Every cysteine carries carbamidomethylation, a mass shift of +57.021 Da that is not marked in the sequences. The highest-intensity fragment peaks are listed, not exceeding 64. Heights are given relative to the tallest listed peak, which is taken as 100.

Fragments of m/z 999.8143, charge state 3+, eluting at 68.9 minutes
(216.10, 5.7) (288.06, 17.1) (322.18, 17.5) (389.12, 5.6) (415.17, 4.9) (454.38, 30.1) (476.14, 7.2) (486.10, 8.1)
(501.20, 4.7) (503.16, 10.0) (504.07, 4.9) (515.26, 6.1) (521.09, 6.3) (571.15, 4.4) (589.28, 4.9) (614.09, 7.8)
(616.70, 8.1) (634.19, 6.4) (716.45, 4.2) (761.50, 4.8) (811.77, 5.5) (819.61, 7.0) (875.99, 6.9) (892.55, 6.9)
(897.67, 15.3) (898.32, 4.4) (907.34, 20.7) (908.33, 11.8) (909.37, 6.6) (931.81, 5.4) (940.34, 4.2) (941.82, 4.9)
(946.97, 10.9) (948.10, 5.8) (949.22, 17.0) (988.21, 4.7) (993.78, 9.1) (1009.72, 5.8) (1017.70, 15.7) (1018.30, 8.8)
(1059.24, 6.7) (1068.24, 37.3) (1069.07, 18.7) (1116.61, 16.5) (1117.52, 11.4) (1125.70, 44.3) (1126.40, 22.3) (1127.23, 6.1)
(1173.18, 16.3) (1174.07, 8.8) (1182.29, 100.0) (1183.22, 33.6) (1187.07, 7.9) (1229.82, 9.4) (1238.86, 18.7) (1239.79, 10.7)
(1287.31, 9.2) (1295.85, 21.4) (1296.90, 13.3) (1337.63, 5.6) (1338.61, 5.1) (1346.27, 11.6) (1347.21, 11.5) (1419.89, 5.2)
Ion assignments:
mz,ion
322.18,y2
907.34,y6
454.38,y6 2+
761.50,y12 2+
949.22,y15 2+
1017.70,y16 2+
1068.24,y17 2+
1125.70,y18 2+
1182.29,y19 2+
1238.86,y20 2+
1295.85,y21 2+
1346.27,y22 2+
1419.89,y23 2+
946.97,y23 3+
521.09,b5
634.19,b6
988.21,b18 2+
1116.61,y18-H2O 2+
1173.18,y19-H2O 2+
288.06,b3-H2O
389.12,b4-H2O
503.16,b5-H2O
993.78,precursor-H2O 3+
908.33,y6 13C
Putative IDs:
1) ASFTNIIDTHFEVTGLVEDHRYEFR at M+1 | outside chance, 35%
2) other | favoured, 65%

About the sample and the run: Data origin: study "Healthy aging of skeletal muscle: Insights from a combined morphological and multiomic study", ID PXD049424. The sample is from Homo sapiens. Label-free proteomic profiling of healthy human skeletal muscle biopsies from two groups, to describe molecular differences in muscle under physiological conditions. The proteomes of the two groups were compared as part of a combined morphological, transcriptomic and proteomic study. Protease: trypsin. Which instrument and fragmentation? Orbitrap Fusion Lumos and HCD. Fragments were measured at unit resolution, so match them within 0.5 m/z.